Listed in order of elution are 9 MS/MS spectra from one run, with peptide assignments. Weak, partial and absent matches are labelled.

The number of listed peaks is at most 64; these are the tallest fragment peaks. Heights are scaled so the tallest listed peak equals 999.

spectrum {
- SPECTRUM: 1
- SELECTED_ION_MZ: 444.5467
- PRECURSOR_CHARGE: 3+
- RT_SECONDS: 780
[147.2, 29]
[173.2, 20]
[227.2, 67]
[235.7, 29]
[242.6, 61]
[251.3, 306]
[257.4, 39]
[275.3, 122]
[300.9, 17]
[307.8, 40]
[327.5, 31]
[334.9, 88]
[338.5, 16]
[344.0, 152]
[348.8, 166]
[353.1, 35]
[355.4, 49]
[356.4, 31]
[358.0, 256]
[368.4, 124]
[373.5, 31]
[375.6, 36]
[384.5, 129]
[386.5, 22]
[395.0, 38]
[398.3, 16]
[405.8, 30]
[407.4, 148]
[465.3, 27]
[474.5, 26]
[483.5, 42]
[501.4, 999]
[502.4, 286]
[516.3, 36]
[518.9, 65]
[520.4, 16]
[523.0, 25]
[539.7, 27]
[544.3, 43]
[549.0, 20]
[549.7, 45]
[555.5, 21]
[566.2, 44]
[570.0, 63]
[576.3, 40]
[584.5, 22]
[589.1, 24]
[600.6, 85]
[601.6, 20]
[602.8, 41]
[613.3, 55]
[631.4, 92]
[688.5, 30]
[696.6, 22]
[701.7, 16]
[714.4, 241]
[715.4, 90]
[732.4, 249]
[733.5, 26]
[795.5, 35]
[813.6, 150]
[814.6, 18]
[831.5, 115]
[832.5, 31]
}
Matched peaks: 147.2: y1, 275.3: y2, 501.4: y4, 251.3: y4(2+), 600.6: y5, 395.0: y7(2+), 544.3: b4, 631.4: b5, 732.4: b6, 831.5: b7, 483.5: y4-H2O, 714.4: b6-H2O, 813.6: b7-H2O, 407.4: b7-H2O(2+), 358.0: b6-H2O(2+) or b2, 502.4: y4 isotope, 601.6: y5 isotope, 715.4: b6-H2O isotope, 733.5: b6 isotope, 814.6: b7-H2O isotope, 832.5: b7 isotope
Leading candidate: [+57.0215]-HYEGSTVPEKK
Confidence: 0.55
Other possibilities: H[+57.0215]YEGSTVPEKK, 0.15; HYE[+57.0215]GSTVPEKK, 0.05
These differ only in where the modification sits.

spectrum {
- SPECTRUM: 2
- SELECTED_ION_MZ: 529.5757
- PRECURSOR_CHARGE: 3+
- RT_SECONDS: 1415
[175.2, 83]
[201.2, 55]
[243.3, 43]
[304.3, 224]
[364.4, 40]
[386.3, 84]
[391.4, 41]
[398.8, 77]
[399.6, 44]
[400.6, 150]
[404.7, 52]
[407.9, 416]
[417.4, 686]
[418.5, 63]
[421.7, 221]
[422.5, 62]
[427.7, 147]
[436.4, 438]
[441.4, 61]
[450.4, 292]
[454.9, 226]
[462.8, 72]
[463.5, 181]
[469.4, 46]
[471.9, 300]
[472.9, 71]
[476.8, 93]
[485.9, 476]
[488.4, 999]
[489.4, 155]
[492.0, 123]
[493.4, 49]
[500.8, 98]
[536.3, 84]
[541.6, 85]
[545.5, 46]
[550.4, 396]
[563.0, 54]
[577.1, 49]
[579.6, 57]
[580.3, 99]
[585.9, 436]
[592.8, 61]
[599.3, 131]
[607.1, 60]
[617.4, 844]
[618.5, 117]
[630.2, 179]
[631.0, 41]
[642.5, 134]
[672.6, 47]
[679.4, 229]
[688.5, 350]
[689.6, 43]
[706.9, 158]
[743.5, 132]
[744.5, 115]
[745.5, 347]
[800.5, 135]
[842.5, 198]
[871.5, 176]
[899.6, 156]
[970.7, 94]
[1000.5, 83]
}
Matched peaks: 175.2: y1, 304.3: y2, 417.4: y3, 488.4: y4, 617.4: y5, 688.5: y6, 745.5: y7, 454.9: y8(2+), 493.4: b6, 679.4: b7, 842.5: b8, 421.7: b8(2+), 899.6: b9, 450.4: b9(2+), 970.7: b10, 485.9: b10(2+), 550.4: b11(2+), 585.9: b12(2+), 642.5: b13(2+), 364.4: y7-H2O(2+), 441.4: b9-H2O(2+), 476.8: b10-H2O(2+), 706.9: b14(2+) or y13-H2O(2+), 418.5: y3 isotope, 489.4: y4 isotope, 618.5: y5 isotope, 689.6: y6 isotope
Leading candidate: VGGHAAE[+57.0215]YGAEALER
Confidence: 0.55
Other possibilities: [+57.0215]-VGGHAAEYGAEALER, 0.20; VGGH[+57.0215]AAEYGAEALER, 0.15
These differ only in where the modification sits.
Species: Bos taurus

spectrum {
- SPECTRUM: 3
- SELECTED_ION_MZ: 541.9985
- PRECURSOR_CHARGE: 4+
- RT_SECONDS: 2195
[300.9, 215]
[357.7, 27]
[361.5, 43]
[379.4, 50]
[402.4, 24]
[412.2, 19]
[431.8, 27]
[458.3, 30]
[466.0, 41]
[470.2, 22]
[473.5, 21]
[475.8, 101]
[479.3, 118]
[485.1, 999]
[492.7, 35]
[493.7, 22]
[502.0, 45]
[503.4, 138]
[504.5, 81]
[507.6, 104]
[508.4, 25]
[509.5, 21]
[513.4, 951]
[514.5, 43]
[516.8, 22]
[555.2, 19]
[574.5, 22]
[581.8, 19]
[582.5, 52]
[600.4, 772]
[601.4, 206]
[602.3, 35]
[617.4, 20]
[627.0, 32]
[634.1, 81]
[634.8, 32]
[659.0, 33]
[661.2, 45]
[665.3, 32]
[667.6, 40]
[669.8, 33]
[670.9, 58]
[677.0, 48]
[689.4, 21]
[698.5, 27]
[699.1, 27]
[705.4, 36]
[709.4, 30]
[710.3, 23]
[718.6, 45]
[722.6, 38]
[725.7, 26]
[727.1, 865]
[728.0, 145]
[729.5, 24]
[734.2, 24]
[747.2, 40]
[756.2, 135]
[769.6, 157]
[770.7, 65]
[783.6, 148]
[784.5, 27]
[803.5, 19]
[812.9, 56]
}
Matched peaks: 402.4: y3, 503.4: y4, 600.4: y5, 300.9: y5(2+), 756.2: y13(2+), 379.4: b3, 727.1: b12(2+), 783.6: b13(2+), 601.4: y5 isotope
Leading candidate: HQLYIDETVNSNIPTNLR with a calcium ion in place of two protons (+37.947 Da) (unlocalised)
Confidence: 0.90
Species: Homo sapiens

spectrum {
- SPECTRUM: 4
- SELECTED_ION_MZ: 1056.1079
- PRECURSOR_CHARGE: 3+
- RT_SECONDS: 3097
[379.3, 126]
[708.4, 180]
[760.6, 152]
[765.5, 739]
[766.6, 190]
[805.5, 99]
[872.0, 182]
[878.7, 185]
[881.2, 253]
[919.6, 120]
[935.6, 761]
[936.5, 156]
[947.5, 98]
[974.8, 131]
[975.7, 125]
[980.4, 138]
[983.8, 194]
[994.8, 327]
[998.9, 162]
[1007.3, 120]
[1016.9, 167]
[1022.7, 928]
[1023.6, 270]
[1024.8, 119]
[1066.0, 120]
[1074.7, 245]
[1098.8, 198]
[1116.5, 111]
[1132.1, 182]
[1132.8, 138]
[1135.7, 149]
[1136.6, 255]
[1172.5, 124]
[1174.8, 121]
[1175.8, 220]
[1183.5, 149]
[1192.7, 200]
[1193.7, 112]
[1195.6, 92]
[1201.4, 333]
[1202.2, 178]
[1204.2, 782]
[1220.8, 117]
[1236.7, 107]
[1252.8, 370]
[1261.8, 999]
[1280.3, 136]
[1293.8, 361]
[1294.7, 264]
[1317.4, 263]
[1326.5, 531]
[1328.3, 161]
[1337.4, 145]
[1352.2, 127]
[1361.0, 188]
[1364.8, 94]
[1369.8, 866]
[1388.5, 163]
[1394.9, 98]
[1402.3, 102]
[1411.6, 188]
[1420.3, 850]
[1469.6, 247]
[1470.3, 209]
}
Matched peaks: 379.3: y3, 708.4: y6, 765.5: y7, 878.7: y8, 935.6: y9, 1022.7: y10, 1135.7: y11, 1236.7: y12, 1293.8: y13, 983.8: y19(2+), 1132.1: y21(2+), 1175.8: y22(2+), 1204.2: y23(2+), 1261.8: y24(2+), 1326.5: y25(2+), 1369.8: y26(2+), 1420.3: y27(2+), 1469.6: y28(2+), 881.2: b16(2+), 1116.5: b21(2+), 1337.4: b26(2+), 1394.9: b27(2+), 974.8: y19-H2O(2+), 1252.8: y24-H2O(2+), 1183.5: b11-H2O, 872.0: b16-H2O(2+), 1192.7: b23-H2O(2+), 1328.3: b26-H2O(2+), 1201.4: b23(2+) or b11, 766.6: y7 isotope, 936.5: y9 isotope, 1023.6: y10 isotope, 1294.7: y13 isotope
Leading candidate: EVVTSEDGSDC[+57.0215]PEAM[+15.9949]DLGTLSGIGTLDGFR and a sodium ion in place of a proton (+21.982 Da), position not fixed by the fragments
Confidence: 0.90
Species: Homo sapiens

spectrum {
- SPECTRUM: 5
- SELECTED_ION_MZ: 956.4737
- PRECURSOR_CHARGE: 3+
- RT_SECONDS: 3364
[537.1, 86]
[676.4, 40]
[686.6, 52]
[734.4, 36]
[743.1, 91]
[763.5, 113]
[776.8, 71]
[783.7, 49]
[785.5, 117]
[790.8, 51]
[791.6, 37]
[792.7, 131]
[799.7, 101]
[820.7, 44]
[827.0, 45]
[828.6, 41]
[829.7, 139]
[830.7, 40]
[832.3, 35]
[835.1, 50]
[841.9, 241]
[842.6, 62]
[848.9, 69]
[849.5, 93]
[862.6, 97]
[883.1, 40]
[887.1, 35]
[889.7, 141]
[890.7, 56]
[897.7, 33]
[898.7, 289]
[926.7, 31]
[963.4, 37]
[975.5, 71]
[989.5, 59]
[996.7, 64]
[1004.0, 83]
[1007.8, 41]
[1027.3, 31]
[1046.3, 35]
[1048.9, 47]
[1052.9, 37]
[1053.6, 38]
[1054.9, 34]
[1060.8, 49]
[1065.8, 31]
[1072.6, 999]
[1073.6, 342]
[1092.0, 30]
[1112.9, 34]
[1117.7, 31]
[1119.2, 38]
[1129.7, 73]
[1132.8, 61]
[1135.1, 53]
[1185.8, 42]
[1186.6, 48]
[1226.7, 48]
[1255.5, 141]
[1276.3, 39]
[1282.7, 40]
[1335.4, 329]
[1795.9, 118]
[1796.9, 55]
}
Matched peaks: none
Leading candidate: unidentified

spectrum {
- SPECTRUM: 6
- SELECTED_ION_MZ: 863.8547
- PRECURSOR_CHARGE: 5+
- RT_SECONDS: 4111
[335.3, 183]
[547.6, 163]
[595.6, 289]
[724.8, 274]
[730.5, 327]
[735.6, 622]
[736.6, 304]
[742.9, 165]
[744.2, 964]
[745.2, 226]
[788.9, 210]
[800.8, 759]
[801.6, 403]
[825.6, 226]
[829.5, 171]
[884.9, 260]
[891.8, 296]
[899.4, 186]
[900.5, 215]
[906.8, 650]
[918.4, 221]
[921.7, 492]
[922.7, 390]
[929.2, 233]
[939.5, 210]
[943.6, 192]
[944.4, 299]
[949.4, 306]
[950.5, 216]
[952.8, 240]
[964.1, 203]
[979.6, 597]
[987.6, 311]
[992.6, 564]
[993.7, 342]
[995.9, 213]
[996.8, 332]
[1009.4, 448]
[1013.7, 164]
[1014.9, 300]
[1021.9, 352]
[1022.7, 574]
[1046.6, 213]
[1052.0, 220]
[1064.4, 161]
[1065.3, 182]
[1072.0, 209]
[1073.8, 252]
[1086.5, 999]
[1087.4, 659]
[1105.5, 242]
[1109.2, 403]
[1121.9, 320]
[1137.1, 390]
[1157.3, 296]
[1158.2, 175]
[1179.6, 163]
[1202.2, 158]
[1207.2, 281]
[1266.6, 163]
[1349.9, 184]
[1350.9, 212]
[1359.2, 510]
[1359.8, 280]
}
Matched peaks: 335.3: y3, 547.6: y5, 735.6: y7, 921.7: y9, 992.6: y10, 952.8: y18(2+), 1086.5: y21(2+), 724.8: y21(3+), 1137.1: y22(2+), 1359.2: y26(2+), 1349.9: b12, 744.2: b13(2+), 800.8: b14(2+), 884.9: b16(2+), 949.4: b17(2+), 1022.7: b18(2+), 1121.9: b20(2+), 1157.3: b21(2+), 979.6: b27(3+), 1013.7: y29(3+) or b18-H2O(2+), 736.6: y7 isotope
Leading candidate: LLSH[+57.0215]C[+57.0215]LLVTLAAHLPAEFTPAVHASLDKFLASVSTVLTSK
Confidence: 0.35
Other possibilities: [+57.0215]-LLSHC[+57.0215]LLVTLAAHLPAEFTPAVHASLDKFLASVSTVLTSK, 0.20; LLSHC[+57.0215]LLVTLAAH[+57.0215]LPAEFTPAVHASLDKFLASVSTVLTSK, 0.10
These differ only in where the modification sits.

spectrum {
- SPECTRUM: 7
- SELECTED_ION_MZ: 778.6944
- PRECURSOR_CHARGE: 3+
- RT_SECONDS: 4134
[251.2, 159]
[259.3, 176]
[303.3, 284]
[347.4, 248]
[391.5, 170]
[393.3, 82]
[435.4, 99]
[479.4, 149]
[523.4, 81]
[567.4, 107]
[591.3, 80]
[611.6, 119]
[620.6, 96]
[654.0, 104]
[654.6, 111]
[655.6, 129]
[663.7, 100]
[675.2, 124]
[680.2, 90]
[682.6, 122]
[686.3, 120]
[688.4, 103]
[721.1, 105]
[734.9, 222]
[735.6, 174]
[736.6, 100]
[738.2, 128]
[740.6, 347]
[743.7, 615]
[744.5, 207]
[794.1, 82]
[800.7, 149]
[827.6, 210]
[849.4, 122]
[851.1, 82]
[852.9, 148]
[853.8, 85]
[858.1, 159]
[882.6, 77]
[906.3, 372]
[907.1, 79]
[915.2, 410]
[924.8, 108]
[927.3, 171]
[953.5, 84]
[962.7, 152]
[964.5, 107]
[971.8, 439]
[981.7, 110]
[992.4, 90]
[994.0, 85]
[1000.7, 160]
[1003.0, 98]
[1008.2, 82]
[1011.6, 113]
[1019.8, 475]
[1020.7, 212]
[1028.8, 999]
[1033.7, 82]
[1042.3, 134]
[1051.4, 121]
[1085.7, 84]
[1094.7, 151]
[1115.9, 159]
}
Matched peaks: none
Leading candidate: unassigned

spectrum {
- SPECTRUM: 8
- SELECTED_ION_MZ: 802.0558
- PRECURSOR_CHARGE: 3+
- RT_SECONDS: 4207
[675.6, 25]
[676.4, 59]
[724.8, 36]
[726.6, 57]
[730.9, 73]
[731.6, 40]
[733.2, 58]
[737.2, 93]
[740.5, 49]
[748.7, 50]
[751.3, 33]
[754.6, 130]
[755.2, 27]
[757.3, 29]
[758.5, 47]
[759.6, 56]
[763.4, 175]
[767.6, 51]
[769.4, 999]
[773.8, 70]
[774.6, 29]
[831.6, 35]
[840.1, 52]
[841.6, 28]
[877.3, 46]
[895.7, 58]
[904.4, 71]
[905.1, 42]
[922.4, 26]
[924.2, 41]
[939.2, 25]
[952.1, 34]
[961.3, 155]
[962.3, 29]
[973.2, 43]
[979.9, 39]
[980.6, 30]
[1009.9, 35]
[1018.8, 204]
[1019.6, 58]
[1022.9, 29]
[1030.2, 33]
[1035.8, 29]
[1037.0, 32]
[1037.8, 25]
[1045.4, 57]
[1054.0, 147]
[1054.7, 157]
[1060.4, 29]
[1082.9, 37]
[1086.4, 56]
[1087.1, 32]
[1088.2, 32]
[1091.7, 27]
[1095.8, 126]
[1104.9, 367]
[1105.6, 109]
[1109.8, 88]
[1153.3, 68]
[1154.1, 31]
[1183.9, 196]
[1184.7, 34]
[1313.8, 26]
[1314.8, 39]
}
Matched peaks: 961.3: y17(2+), 1018.8: y18(2+), 1054.0: y19(2+), 1104.9: y20(2+), 1095.8: y20-H2O(2+)
Leading candidate: VPTADLEDVLPLAEDITNILSK plus a calcium ion in place of two protons (+37.947 Da), site not determined
Confidence: 0.40

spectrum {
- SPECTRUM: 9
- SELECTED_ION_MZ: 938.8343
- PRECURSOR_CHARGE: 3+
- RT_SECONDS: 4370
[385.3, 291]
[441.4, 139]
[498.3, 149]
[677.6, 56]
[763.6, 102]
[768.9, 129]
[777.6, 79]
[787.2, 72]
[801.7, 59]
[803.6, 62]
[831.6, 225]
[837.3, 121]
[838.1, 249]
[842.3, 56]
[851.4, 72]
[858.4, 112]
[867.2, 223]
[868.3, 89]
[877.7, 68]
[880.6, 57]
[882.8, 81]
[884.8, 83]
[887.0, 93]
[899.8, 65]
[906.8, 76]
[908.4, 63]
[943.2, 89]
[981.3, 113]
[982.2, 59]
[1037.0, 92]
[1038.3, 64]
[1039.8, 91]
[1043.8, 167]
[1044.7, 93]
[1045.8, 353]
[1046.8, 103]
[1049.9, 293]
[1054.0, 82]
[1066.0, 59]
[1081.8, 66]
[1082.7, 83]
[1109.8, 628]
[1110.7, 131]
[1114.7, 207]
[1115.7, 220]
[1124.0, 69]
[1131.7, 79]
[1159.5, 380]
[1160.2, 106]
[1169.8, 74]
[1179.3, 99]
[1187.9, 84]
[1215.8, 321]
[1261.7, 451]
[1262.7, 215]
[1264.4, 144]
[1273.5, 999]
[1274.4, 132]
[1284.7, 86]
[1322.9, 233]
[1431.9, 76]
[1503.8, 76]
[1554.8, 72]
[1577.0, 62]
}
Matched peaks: 441.4: y3, 831.6: y6, 1043.8: y8, 1114.7: y9, 1261.7: y10, 1577.0: y13, 867.2: y14(2+), 981.3: y16(2+), 1045.8: y17(2+), 1109.8: y18(2+), 1159.5: y19(2+), 1215.8: y20(2+), 1273.5: y21(2+), 1322.9: y22(2+), 385.3: b3, 498.3: b4, 1082.7: b9, 677.6: b11(2+), 777.6: b13(2+), 851.4: b14(2+), 943.2: b16(2+), 1049.9: b18(2+), 1187.9: b20(2+), 1264.4: y21-H2O(2+), 842.3: b14-H2O(2+), 877.7: b15-H2O(2+), 1044.7: y8 isotope, 1262.7: y10 isotope
Leading candidate: [+57.0215]-IVDLVKELDRDTVFALVNYIFFK
Confidence: 0.85
Mods: carbamidomethylation on the N-terminus
Formula: C134H208N30O36
Theoretical neutral mass: 2813.5368 Da
Mass error: -19.8 ppm
Bonds covered: 17 of 22
Species: Homo sapiens

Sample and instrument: Sample species: Homo sapiens. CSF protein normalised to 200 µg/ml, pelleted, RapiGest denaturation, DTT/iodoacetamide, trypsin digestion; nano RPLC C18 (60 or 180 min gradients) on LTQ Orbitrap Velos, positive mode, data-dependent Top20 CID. The sample: material: cerebrospinal fluid; clinical group: pneumococcal meningitis; time: hospital admission, before antibiotics. Digestion: trypsin. Fragmentation by CID. Fragment tolerance: 0.5 m/z.